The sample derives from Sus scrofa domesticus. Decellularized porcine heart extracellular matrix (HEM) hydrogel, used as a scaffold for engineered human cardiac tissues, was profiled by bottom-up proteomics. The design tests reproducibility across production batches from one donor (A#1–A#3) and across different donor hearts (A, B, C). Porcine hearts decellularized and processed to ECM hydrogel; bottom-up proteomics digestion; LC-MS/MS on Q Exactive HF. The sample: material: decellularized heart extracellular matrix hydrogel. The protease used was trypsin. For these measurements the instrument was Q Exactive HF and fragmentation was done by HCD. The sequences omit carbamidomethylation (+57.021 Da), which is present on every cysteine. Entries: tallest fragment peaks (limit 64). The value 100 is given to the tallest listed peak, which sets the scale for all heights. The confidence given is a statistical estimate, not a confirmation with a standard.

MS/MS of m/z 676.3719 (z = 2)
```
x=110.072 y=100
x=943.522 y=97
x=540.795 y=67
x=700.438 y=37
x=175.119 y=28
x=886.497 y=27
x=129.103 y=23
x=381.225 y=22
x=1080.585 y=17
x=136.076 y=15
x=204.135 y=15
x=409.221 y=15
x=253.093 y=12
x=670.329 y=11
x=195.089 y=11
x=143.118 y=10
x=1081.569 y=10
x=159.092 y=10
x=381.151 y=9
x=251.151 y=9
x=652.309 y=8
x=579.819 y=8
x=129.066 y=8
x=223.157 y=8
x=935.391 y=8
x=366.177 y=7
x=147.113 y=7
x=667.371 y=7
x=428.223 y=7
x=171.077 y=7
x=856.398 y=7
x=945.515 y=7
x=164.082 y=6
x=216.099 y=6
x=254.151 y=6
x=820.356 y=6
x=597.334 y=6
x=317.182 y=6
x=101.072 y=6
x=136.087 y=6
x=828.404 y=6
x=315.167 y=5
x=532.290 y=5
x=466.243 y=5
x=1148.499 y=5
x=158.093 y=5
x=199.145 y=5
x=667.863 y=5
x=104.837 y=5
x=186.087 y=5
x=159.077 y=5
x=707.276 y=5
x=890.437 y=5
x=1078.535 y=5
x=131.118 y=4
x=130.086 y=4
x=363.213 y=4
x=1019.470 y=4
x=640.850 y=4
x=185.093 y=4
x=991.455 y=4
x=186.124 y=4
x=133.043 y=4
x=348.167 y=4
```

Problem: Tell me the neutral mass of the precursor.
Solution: Take the m/z, subtract 1.00728, multiply what remains by 2, and you get 1350.729 Da.

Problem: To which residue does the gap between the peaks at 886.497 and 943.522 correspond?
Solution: A gap of 57.025 fits glycine (G), residue mass 57.021.

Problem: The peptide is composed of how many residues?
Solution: A total of 13 residues.

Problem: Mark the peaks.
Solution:
y1	175.119
y6	700.438
y8	886.497
y9	943.522
y10	1080.585
y10^2	540.795
y11^2	597.334
y12^2	640.850
b2	159.077
b4	409.221
b5	466.243
b7	652.309
y1-17	158.093
b3-18	254.151
b8-18^2	366.177
a4	381.225
precursor-18^2	667.371
precursor-17^2	667.863
internal HG	195.089
internal LH-28	223.157
internal LH	251.151
internal HGGE	381.151
H immonium	110.072

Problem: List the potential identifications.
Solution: ASLHGGEPTTILR, probability 99%

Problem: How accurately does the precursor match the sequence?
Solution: m/z (calc) = 676.3701; error = +2.7 ppm.

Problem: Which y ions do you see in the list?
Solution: y1, y6, y8, y9, y10, y11 and y12.

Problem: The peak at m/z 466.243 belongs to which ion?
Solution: The peak at m/z 466.243 is assigned to b5, which represents the first 5 residues (ASLHG), charge 1+.